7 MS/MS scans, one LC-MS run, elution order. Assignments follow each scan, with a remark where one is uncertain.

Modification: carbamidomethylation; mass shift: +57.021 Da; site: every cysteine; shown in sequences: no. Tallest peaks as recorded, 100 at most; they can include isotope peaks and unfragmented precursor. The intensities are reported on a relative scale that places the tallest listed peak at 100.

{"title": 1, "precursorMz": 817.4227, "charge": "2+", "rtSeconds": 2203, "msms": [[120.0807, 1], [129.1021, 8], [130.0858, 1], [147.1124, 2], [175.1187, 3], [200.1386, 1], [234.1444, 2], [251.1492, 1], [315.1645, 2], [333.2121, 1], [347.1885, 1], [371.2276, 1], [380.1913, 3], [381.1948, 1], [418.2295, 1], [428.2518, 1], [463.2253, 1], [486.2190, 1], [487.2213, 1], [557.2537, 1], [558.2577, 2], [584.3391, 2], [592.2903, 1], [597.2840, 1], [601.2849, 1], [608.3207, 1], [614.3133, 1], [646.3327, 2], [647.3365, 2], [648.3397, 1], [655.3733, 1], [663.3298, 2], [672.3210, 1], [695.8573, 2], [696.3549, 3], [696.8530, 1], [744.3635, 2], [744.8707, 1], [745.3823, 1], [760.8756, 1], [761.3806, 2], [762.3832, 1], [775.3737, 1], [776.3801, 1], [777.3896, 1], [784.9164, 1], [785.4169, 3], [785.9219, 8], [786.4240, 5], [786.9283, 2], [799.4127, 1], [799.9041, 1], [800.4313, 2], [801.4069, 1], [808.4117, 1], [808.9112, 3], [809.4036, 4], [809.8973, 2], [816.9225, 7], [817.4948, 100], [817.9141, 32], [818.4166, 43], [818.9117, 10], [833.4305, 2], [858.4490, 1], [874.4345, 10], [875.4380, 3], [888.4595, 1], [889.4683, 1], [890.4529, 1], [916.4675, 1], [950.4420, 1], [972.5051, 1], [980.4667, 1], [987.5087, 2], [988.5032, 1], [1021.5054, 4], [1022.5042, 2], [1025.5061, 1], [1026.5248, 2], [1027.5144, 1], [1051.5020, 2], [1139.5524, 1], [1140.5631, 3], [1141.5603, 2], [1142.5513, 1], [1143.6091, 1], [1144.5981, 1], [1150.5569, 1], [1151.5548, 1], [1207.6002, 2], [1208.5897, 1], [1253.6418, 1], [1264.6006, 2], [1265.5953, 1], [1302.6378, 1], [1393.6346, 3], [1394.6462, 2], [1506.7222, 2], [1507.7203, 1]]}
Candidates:
1) LEHLNHLEPTLCR as its M+2 isotope (0.55)
2) LEHLN[Deamidated]HLEPTLCR as its M+1 isotope (0.35)
Either deamidation, or the instrument picked a heavier isotope.
Peak identities, assuming the first: [(380.1913, "b3"), (1140.5631, "y9 iso1"), (175.1187, "y1"), (646.3327, "y5"), (1141.5603, "y9 iso2"), (647.3365, "y5 iso1"), (744.3635, "b6"), (889.4683, "y7 iso1"), (381.1948, "b3 iso1"), (776.3801, "y6 iso1"), (648.3397, "y5 iso2"), (777.3896, "y6 iso2"), (888.4595, "y7"), (1139.5524, "y9"), (775.3737, "y6"), (1025.5061, "y8")]

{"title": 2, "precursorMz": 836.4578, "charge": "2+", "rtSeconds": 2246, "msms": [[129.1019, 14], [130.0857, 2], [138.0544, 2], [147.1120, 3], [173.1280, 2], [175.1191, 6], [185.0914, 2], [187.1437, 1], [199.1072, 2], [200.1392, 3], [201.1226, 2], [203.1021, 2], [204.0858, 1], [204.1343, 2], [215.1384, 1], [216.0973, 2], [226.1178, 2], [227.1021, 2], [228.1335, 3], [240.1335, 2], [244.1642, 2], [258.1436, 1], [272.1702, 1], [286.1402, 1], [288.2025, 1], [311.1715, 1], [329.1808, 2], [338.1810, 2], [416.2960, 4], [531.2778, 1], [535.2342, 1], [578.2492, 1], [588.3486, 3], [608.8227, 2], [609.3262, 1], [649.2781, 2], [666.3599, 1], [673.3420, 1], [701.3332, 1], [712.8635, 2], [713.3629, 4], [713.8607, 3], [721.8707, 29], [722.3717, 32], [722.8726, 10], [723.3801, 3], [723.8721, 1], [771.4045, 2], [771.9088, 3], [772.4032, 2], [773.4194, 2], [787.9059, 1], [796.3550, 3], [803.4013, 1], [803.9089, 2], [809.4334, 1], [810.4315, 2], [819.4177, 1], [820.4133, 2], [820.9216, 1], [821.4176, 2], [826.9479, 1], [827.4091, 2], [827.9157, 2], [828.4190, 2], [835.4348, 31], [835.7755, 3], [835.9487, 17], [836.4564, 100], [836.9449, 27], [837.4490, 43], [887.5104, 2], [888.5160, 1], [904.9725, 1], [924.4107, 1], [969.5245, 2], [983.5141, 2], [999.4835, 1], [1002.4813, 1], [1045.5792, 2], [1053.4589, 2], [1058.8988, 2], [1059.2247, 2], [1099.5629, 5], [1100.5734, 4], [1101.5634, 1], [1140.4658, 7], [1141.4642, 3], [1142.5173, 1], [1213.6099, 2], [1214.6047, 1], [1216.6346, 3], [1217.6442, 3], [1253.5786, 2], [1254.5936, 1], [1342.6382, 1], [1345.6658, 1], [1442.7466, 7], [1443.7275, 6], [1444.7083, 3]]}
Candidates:
1) KVPEGNSAWLGDKIR as its M+2 isotope (0.99)
Peak identities: [(722.3717, "y13(2+) iso1"), (721.8707, "y13(2+)"), (722.8726, "y13(2+) iso2"), (1442.7466, "y13"), (175.1191, "y1"), (416.2960, "y3"), (713.3629, "y13-NH3(2+)"), (713.8607, "y13-NH3(2+) iso1"), (1216.6346, "y11"), (588.3486, "y5"), (723.3801, "y13(2+) iso3"), (771.9088, "y14(2+) iso1"), (1217.6442, "y11 iso1"), (887.5104, "y7"), (1045.5792, "y9"), (771.4045, "y14(2+)"), (608.8227, "y11(2+)"), (712.8635, "y13-H2O(2+)"), (609.3262, "y11(2+) iso1"), (673.3420, "y12(2+)"), (888.5160, "y7 iso1"), (286.1402, "int LGD"), (826.9479, "precursor-NH3(2+)"), (1345.6658, "y12"), (288.2025, "y2")]

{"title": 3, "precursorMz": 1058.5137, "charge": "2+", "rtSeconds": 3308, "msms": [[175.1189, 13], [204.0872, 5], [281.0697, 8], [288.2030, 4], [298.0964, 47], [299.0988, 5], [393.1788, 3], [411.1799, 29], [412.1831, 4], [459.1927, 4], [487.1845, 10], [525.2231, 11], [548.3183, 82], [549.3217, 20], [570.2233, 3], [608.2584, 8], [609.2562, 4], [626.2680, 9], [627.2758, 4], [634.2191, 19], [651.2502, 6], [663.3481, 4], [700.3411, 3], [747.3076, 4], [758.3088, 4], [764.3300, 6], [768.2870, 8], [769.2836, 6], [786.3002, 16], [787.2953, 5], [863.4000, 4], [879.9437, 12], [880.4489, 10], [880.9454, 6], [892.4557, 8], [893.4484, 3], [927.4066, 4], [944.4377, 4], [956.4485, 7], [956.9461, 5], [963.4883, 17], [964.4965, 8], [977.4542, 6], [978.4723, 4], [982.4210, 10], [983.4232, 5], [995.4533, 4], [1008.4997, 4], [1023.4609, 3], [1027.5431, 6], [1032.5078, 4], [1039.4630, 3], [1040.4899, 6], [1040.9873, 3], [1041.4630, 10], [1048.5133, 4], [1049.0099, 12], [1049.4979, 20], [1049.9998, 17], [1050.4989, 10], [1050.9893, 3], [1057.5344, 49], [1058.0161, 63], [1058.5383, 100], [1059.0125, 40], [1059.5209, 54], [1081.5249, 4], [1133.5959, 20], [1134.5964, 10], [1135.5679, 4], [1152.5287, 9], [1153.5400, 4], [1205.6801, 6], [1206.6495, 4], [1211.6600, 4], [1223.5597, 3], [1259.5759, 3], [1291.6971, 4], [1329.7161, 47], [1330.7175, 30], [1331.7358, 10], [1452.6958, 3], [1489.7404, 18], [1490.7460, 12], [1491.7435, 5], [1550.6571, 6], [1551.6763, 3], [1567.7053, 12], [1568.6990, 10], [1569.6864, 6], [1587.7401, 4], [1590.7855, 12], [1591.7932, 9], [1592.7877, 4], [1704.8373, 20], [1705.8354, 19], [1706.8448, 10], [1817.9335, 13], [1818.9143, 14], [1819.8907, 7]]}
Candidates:
1) CHLNTCPVGIATQDPYLR as its M+1 isotope (0.99)
Peak identities: [(548.3183, "y4"), (298.0964, "b2"), (1329.7161, "y12"), (1330.7175, "y12 iso1"), (411.1799, "b3"), (549.3217, "y4 iso1"), (1133.5959, "y10"), (1704.8373, "y15"), (1049.4979, "precursor-NH3(2+)"), (1705.8354, "y15 iso1"), (1489.7404, "y13"), (1049.9998, "precursor-NH3(2+) iso1"), (963.4883, "y8"), (786.3002, "b6"), (175.1189, "y1"), (1817.9335, "y16"), (1567.7053, "b14"), (1049.0099, "precursor-H2O(2+)"), (1590.7855, "y14"), (1490.7460, "y13 iso1"), (525.2231, "b4"), (982.4210, "b8"), (1050.4989, "precursor-NH3(2+) iso2"), (1568.6990, "b14 iso1"), (1706.8448, "y15 iso2"), (1134.5964, "y10 iso1"), (626.2680, "b5"), (1591.7932, "y14 iso1"), (1152.5287, "b10"), (768.2870, "b6-H2O"), (964.4965, "y8 iso1"), (608.2584, "b5-H2O"), (892.4557, "y7"), (769.2836, "b6-H2O iso1"), (1550.6571, "b14-NH3"), (983.4232, "b8 iso1"), (1491.7435, "y13 iso2"), (299.0988, "b2 iso1"), (758.3088, "a6"), (663.3481, "y5"), (412.1831, "b3 iso1"), (1592.7877, "y14 iso2"), (1153.5400, "b10 iso1"), (609.2562, "b5-H2O iso1"), (288.2030, "y2"), (627.2758, "b5 iso1"), (1223.5597, "b11")]

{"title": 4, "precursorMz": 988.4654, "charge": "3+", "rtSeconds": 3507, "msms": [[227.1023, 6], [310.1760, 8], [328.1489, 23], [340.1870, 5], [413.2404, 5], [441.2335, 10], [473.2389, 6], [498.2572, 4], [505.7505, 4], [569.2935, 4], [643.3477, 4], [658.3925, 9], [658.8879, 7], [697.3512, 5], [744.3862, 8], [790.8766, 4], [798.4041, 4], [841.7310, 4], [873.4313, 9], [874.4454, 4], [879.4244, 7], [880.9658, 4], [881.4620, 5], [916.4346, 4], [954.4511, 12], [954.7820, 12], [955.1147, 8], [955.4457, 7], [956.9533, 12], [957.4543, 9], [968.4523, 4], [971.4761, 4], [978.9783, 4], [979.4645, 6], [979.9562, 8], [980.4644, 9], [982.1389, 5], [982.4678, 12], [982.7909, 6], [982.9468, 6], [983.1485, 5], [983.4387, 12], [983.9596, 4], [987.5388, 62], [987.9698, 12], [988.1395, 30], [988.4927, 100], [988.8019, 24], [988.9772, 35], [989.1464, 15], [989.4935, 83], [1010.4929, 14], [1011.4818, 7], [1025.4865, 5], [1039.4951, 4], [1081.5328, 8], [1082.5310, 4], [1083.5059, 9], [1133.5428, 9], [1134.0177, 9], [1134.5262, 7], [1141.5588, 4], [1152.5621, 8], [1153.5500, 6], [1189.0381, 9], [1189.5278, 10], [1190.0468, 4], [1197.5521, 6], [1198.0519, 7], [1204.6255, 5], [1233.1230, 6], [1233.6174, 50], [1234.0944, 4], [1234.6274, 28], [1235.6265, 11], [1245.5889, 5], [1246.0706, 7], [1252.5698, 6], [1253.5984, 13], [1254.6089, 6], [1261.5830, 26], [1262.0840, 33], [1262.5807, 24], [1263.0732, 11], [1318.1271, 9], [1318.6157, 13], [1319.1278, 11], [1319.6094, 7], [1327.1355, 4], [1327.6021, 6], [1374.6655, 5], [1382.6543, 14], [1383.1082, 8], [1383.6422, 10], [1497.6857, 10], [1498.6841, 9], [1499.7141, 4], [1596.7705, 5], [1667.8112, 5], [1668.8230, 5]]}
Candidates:
1) TPELGAQTSIHCAVDETAAHETGLYYK as its M+1 isotope (0.99)
Peak identities: [(1262.0840, "y23(2+) iso1"), (988.1395, "precursor(3+)"), (1261.5830, "y23(2+)"), (1262.5807, "y23(2+) iso2"), (328.1489, "b3"), (1010.4929, "y8"), (1382.6543, "y12"), (1253.5984, "y11"), (982.4678, "precursor-NH3(3+)"), (954.7820, "y26(3+) iso1"), (954.4511, "y26(3+)"), (1263.0732, "y23(2+) iso3"), (441.2335, "b4"), (1497.6857, "y13"), (1318.1271, "y24(2+)"), (1498.6841, "y13 iso1"), (1189.0381, "b23(2+)"), (873.4313, "y7"), (1133.5428, "y20(2+)"), (1081.5328, "y9"), (1152.5621, "y10"), (955.1147, "y26(3+) iso2"), (310.1760, "y2"), (744.3862, "y6"), (955.4457, "y26(3+) iso3"), (1198.0519, "y21(2+) iso1"), (982.9468, "y17(2+)"), (1254.6089, "y11 iso1"), (227.1023, "int PE"), (473.2389, "y3"), (1197.5521, "y21(2+)"), (1252.5698, "y23-H2O(2+)"), (982.1389, "precursor-H2O(3+)"), (697.3512, "b7"), (1596.7705, "y14"), (1245.5889, "b24(2+)"), (413.2404, "a4"), (1667.8112, "y15"), (340.1870, "int PEL"), (1668.8230, "y15 iso1"), (1082.5310, "y9 iso1"), (643.3477, "y5"), (1039.4951, "y18(2+)"), (790.8766, "b15(2+)"), (798.4041, "b8"), (505.7505, "y8(2+)"), (1327.1355, "b25(2+)"), (569.2935, "b6"), (498.2572, "b5"), (968.4523, "b19-NH3(2+)")]

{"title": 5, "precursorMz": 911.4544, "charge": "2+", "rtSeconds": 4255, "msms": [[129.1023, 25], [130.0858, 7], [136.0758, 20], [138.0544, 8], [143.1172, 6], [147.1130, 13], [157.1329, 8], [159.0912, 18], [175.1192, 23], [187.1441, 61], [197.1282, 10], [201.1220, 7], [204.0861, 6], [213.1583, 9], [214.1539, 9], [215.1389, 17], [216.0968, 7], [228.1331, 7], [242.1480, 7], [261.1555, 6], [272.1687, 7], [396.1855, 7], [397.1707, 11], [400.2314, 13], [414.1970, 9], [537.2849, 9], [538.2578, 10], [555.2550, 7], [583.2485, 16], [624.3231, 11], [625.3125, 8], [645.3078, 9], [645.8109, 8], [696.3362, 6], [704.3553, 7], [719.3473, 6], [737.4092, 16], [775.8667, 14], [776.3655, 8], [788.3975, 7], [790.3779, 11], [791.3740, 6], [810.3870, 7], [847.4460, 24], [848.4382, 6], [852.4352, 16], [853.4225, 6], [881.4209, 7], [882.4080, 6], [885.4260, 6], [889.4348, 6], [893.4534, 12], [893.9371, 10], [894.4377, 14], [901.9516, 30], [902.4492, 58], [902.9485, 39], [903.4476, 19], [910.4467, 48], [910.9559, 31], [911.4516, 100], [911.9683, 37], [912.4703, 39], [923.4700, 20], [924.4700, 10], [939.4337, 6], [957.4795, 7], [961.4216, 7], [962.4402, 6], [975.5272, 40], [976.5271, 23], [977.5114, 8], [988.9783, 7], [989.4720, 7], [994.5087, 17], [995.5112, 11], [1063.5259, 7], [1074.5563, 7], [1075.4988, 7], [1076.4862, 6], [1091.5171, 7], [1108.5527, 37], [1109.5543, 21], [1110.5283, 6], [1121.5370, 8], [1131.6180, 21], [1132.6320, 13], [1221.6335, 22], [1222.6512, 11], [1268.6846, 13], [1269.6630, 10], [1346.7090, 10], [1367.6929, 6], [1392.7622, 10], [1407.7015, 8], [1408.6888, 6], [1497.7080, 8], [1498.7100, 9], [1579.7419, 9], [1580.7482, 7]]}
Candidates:
1) QLGDWLNAADLSHGPAR as its M+1 isotope (0.99)
Peak identities: [(911.4516, "precursor(2+) iso1"), (902.4492, "precursor-NH3(2+)"), (902.9485, "precursor-NH3(2+) iso1"), (1108.5527, "y11"), (910.9559, "precursor(2+)"), (901.9516, "precursor-H2O(2+)"), (175.1192, "y1"), (1221.6335, "y12"), (1109.5543, "y11 iso1"), (923.4700, "y9"), (903.4476, "precursor-NH3(2+) iso2"), (159.0912, "immonium W"), (994.5087, "y10"), (583.2485, "b5-NH3"), (852.4352, "y8"), (737.4092, "y7"), (400.2314, "y4"), (790.3779, "y15(2+)"), (995.5112, "y10 iso1"), (397.1707, "b4-NH3"), (624.3231, "y6"), (924.4700, "y9 iso1"), (1579.7419, "y15"), (537.2849, "y5"), (414.1970, "b4"), (214.1539, "a2"), (1407.7015, "y13"), (881.4209, "b8-NH3"), (242.1480, "b2"), (396.1855, "b4-H2O"), (704.3553, "y13(2+)"), (1580.7482, "y15 iso1"), (1091.5171, "y11-NH3"), (810.3870, "b7-NH3"), (696.3362, "b6-NH3")]

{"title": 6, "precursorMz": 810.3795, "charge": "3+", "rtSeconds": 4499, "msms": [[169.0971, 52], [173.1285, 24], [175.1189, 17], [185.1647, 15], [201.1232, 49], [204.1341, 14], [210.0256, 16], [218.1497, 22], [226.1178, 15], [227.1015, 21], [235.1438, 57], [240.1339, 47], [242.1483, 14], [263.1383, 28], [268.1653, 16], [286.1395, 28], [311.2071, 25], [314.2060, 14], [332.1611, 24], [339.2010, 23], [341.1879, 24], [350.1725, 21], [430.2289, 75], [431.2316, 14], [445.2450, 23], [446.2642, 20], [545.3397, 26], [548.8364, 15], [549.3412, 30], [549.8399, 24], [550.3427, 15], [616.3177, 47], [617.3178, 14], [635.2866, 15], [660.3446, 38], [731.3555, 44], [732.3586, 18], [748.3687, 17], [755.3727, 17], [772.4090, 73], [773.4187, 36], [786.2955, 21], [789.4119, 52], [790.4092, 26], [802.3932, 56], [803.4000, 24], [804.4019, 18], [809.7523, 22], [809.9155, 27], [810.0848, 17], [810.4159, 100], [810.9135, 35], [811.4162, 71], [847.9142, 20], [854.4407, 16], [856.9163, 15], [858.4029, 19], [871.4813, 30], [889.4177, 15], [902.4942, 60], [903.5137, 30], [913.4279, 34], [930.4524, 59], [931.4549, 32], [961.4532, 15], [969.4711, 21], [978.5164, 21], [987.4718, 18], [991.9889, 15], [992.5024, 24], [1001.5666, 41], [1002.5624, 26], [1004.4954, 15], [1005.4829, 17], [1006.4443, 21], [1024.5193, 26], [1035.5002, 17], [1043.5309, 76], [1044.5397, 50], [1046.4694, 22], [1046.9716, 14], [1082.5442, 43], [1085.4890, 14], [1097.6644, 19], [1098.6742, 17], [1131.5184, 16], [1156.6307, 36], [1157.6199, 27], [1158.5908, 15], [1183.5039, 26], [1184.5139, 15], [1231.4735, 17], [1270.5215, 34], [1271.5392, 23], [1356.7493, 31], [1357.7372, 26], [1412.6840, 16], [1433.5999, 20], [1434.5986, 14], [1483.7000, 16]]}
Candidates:
1) GDLCPYDHGTDPVVLEDVALSR as its M+1 isotope (0.90)
Peak identities: [(902.4942, "y8"), (789.4119, "y7"), (1001.5666, "y9"), (286.1395, "b3"), (545.3397, "y5"), (790.4092, "y7 iso1"), (1002.5624, "y9 iso1"), (446.2642, "y4"), (1231.4735, "b11"), (175.1189, "y1"), (991.9889, "y18(2+)")]

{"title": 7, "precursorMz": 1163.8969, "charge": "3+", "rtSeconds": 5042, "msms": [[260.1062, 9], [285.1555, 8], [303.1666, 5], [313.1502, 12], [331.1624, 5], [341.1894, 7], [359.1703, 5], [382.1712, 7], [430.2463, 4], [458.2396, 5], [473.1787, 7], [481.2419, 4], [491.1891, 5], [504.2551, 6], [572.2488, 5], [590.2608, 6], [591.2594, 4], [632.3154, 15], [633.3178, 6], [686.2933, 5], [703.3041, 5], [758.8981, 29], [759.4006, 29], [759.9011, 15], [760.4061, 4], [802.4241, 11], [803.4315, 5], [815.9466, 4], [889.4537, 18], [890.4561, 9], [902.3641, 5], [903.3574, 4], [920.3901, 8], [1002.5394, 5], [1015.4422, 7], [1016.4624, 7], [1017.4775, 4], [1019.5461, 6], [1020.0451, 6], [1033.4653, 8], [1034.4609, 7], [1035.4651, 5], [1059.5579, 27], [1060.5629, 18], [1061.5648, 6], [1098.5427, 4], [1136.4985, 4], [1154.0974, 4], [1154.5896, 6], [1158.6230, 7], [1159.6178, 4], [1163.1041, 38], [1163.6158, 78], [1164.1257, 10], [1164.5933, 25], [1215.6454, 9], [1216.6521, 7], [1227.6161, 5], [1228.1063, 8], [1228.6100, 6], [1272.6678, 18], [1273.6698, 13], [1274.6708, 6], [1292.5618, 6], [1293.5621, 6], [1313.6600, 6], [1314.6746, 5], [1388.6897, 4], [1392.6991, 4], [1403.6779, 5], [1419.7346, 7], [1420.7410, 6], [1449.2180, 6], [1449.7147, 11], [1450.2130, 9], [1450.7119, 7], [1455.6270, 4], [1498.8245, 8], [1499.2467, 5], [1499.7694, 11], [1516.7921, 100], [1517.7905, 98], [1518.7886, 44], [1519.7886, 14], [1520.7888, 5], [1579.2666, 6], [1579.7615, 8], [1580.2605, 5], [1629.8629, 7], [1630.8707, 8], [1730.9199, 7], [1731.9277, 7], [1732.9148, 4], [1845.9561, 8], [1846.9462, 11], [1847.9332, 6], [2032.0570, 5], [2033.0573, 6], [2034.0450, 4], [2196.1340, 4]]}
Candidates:
1) SGSVCVNDTIMQYSVDTLPFGGVGLSGIGAYHGK as its M+3 isotope (0.99)
Peak identities: [(1516.7921, "y16"), (1517.7905, "y16 iso1"), (1518.7886, "y16 iso2"), (758.8981, "y16(2+)"), (759.4006, "y16(2+) iso1"), (1059.5579, "y11"), (1272.6678, "y14"), (889.4537, "y9"), (1060.5629, "y11 iso1"), (759.9011, "y16(2+) iso2"), (632.3154, "y6"), (1519.7886, "y16 iso3"), (1273.6698, "y14 iso1"), (313.1502, "b4-H2O"), (1449.7147, "y28(2+) iso1"), (1499.7694, "y16-NH3"), (802.4241, "y8"), (1846.9462, "y19 iso1"), (260.1062, "int VC"), (1450.2130, "y28(2+) iso2"), (890.4561, "y9 iso1"), (1215.6454, "y13"), (1630.8707, "y17 iso1"), (1033.4653, "b10"), (1845.9561, "y19"), (920.3901, "b9"), (1034.4609, "b10 iso1"), (1450.7119, "y28(2+) iso3"), (1629.8629, "y17"), (1015.4422, "b10-H2O"), (341.1894, "y3"), (1419.7346, "y15"), (473.1787, "b5-H2O"), (1216.6521, "y13 iso1"), (1731.9277, "y18 iso1"), (1158.6230, "y12"), (1730.9199, "y18"), (1292.5618, "b12"), (2033.0573, "y21 iso1"), (1420.7410, "y15 iso1"), (1449.2180, "y28(2+)"), (590.2608, "b6"), (1274.6708, "y14 iso2"), (1293.5621, "b12 iso1"), (504.2551, "y4"), (1061.5648, "y11 iso2"), (633.3178, "y6 iso1"), (331.1624, "b4"), (359.1703, "int PFGG"), (2032.0570, "y21"), (572.2488, "b6-H2O"), (458.2396, "int PFGGV"), (1227.6161, "y24(2+)"), (491.1891, "b5"), (902.3641, "b9-H2O"), (686.2933, "b7-H2O"), (1035.4651, "b10 iso2"), (1002.5394, "y10"), (303.1666, "a4"), (803.4315, "y8 iso1"), (1159.6178, "y12 iso1"), (591.2594, "b6 iso1"), (1455.6270, "b13"), (760.4061, "y16(2+) iso3"), (2034.0450, "y21 iso2")]

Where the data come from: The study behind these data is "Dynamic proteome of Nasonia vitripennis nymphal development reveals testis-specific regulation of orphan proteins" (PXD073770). The sample was sourced from Nasonia vitripennis. Proteins were cut into peptides with trypsin. MS/MS acquired on Q Exactive HF.